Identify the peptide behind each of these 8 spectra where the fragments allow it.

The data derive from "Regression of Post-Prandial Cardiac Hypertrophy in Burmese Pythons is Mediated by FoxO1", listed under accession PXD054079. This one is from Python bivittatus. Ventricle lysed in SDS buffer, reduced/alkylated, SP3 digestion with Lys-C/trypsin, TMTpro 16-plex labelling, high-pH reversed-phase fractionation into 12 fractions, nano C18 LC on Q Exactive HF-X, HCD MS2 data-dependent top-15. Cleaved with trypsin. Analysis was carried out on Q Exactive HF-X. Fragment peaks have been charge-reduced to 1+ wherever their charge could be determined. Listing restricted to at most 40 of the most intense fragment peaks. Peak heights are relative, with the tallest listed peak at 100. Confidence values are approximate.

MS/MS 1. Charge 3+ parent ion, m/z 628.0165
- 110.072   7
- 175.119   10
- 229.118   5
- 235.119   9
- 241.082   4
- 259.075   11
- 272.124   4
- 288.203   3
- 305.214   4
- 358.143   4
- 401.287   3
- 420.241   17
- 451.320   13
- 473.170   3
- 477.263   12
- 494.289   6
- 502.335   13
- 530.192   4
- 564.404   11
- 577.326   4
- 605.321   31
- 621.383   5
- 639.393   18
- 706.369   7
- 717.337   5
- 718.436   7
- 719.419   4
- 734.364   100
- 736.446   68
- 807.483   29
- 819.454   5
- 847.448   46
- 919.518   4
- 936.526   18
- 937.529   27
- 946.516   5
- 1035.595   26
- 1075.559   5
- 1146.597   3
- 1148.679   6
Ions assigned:
175.119: y1 +R
288.203: y2 +I
401.287: y3 +L
502.335: y4 +T
639.393: y5 +H
736.446: y6 +P
807.483: y7 +A
936.526: y8 +E
1035.595: y9 +V
1148.679: y10 +L
420.241: b1 +(+304.21)-N(+0.98)
477.263: b2 +G
605.321: b3 +Q
734.364: b4 +E
847.448: b5 +L
946.516: b6 +V
1075.559: b7 +E
1146.597: b8 +A
621.383: y5-H2O
718.436: y6-H2O
719.419: y6-NH3
717.337: b4-NH3
577.326: a3
706.369: a4
819.454: a5
229.118: int VE
235.119: int PH
110.072: imm. H
305.214: whole tag
Rank 1: (+304.21)-N(+0.98)GQELVEAPHTLIR, 0.99
Intensity explained: 84% | Bond coverage: 13 of 13 | Order taken from the database: none

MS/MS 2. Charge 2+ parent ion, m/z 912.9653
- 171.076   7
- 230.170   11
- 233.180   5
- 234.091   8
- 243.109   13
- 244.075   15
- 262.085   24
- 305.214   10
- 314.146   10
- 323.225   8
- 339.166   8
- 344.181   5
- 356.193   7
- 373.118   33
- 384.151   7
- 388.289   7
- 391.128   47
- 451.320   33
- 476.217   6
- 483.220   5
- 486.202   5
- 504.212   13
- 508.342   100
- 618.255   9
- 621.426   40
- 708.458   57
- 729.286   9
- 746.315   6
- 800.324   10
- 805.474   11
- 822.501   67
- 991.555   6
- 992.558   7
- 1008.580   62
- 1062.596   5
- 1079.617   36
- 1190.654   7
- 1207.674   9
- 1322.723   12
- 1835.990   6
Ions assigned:
451.320: y1 +K(+304.21)
508.342: y2 +G
621.426: y3 +L
708.458: y4 +S
822.501: y5 +N
1008.580: y6 +W
1079.617: y7 +A
1207.674: y8 +Q
262.085: b2 +C(+57.02)T
391.128: b3 +E
504.212: b4 +L
618.255: b5 +N
746.315: b6 +Q
805.474: y5-NH3
991.555: y6-NH3
1062.596: y7-NH3
1190.654: y8-NH3
244.075: b2-H2O
373.118: b3-H2O
486.202: b4-H2O
729.286: b6-NH3
800.324: b7-NH3
234.091: a2
476.217: a4
243.109: int NQ
314.146: int NQA
344.181: int TEL
356.193: int LNQ
305.214: whole tag
992.558: y6-NH3 13C
Rank 1: C(+57.02)TELNQAWNSLGK(+304.21), 0.99
Intensity explained: 90% | Bond coverage: 11 of 12 | Order taken from the database: C1-T2

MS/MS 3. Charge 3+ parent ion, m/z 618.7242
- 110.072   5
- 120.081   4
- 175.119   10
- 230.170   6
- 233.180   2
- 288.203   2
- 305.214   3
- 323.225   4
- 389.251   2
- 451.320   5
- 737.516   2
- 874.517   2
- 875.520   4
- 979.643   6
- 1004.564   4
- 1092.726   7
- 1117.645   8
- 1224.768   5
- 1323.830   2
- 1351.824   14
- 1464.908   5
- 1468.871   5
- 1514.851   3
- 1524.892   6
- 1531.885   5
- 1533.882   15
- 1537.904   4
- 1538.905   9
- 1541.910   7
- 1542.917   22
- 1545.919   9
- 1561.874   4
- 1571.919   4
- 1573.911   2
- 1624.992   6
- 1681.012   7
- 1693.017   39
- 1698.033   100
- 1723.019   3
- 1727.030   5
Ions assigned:
175.119: y1 +R
389.251: y3 +LT
874.517: y7
737.516: b1 +(+304.21)-K(+304.21)
979.643: b3 +LE
1092.726: b4 +L
1351.824: b6 +MQ
1464.908: b7 +I
1323.830: a6
305.214: whole tag
875.520: y7 13C
Rank 1: (+304.21)-K(+304.21)LELMQILTR as its M+1 isotope, 0.80; else none of these, 0.20

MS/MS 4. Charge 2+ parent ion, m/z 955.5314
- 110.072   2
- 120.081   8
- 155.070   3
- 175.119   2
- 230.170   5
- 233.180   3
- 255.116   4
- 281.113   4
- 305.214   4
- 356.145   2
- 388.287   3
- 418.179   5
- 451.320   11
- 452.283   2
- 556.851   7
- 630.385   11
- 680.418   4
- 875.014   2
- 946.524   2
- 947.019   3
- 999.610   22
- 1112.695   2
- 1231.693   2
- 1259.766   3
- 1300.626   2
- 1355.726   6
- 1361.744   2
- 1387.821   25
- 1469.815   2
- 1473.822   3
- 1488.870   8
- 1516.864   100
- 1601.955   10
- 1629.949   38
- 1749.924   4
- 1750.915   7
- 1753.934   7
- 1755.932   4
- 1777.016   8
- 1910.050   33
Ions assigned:
281.113: y2 +FD
452.283: b1 +(+304.21)-F
999.610: b3 +K(+304.21)D
1112.695: b4 +I
1259.766: b5 +F
630.385: b5^2
1387.821: b6 +Q
1516.864: b7 +E
1629.949: b8 +I
1777.016: b9 +F
1488.870: a7
1601.955: a8
946.524: p-H2O^2
947.019: p-NH3^2
1910.050: p
120.081: imm. F
305.214: whole tag
Rank 1: (+304.21)-FK(+304.21)DIFQEIFD, 0.99
Intensity explained: 75% | Bond coverage: 8 of 9 | Order taken from the database: K2-D3

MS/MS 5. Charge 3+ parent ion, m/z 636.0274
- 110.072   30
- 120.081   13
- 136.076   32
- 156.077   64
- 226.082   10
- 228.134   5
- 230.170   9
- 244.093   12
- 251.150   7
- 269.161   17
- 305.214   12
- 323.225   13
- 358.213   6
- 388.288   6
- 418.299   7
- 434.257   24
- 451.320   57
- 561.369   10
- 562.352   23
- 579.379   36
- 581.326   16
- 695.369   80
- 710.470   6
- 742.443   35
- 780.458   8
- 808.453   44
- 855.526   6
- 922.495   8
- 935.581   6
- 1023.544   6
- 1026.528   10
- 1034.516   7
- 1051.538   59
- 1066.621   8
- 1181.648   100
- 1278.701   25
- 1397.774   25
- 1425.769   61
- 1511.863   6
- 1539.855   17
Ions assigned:
451.320: y1 +K(+304.21)
579.379: y2 +Q
742.443: y3 +Y
855.526: y4 +L
434.257: b1 +(+304.21)-E
581.326: b2 +F
695.369: b3 +N
808.453: b4 +L
922.495: b5 +N
1051.538: b6 +E
561.369: y2-H2O
562.352: y2-NH3
1034.516: b6-NH3
780.458: a4
1023.544: a6
226.082: int NE-H2O
228.134: int NL
244.093: int NE
120.081: imm. F
136.076: imm. Y
305.214: whole tag
Rank 1: (+304.21)-EFNLNELYQK(+304.21), 0.90
Intensity explained: 54% | Bond coverage: 9 of 9 | Order taken from the database: none

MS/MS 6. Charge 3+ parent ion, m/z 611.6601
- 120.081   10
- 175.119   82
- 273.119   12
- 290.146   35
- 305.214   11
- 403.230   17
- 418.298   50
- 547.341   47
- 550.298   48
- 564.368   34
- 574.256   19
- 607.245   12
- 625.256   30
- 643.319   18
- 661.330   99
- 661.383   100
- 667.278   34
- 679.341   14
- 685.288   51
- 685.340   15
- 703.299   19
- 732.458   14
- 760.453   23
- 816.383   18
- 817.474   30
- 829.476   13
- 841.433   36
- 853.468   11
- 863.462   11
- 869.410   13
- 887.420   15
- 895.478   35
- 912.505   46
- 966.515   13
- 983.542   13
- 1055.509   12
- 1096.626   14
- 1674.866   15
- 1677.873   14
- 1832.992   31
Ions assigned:
175.119: y1 +R
290.146: y2 +D
403.230: y3 +L
550.298: y4 +F
703.299: y5 +E(+23.96)
816.383: y6 +L
887.420: y7 +A
418.298: b1 +(+304.21)-L
547.341: b2 +E
661.383: b3 +N
760.453: b4 +V
273.119: y2-NH3
685.288: y5-H2O
869.410: y7-H2O
1055.509: y9-H2O
829.476: b5-H2O
732.458: a4
120.081: imm. F
305.214: whole tag
Rank 1: (+304.21)-LENVSVALEFLDR with an aluminium ion in place of three protons (+23.958 Da) (unlocalised), 0.90

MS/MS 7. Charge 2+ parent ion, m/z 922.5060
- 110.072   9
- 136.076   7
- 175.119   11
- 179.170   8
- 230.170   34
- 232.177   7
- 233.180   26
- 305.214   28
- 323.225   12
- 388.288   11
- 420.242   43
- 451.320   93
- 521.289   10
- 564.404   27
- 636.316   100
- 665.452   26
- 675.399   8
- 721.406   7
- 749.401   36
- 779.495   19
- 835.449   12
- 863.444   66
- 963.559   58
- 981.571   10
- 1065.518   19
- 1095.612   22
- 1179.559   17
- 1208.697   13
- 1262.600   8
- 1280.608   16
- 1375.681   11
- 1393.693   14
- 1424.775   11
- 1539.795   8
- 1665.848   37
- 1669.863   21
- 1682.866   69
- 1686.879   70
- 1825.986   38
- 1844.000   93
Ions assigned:
451.320: y1 +K(+304.21)
564.404: y2 +L
665.452: y3 +T
779.495: y4 +N
981.571: y5 +W(+15.99)
1095.612: y6 +N
1208.697: y7 +I
1424.775: y9 +TD
420.242: b1 +(+304.21)-D
521.289: b2 +T
636.316: b3 +D
749.401: b4 +I
863.444: b5 +N
1065.518: b6 +W(+15.99)
1179.559: b7 +N
1280.608: b8 +T
1393.693: b9 +L
963.559: y5-H2O
1262.600: b8-H2O
1375.681: b9-H2O
721.406: a4
835.449: a5
1844.000: p
305.214: whole tag
Rank 1: (+304.21)-DTDINW(+15.99)NTLK(+304.21), 0.90
Intensity explained: 67% | Bond coverage: 9 of 9 | Order taken from the database: none

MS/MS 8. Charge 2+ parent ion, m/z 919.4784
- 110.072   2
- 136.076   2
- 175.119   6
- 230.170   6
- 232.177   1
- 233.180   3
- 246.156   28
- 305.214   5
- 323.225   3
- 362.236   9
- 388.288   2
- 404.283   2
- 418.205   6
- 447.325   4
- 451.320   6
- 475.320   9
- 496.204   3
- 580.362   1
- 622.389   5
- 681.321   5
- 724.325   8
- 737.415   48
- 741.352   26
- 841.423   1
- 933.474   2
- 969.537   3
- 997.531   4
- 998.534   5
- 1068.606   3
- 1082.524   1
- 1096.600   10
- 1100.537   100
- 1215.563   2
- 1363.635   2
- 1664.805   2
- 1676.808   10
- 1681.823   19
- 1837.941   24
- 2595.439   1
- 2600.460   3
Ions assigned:
175.119: y1 +R
246.156: y2 +A
418.205: y4 +GD
741.352: y7 +PPE
1100.537: y10 +PYV
1215.563: y11 +D
362.236: b1 +(+304.21)-G
475.320: b2 +I
622.389: b3 +F
737.415: b4 +D
997.531: b6 +PY
1096.600: b7 +V
724.325: y7-NH3
1082.524: y10-H2O
447.325: a2
969.537: a6
1068.606: a7
496.204: int PPEGD
136.076: imm. Y
305.214: whole tag
998.534: b6 13C
Rank 1: (+304.21)-GIFDPYVPPEGDAR as its M+1 isotope, 0.99
Intensity explained: 75% | Bond coverage: 9 of 13 | Order taken from the database: P5-Y6, P8-E10, G11-D12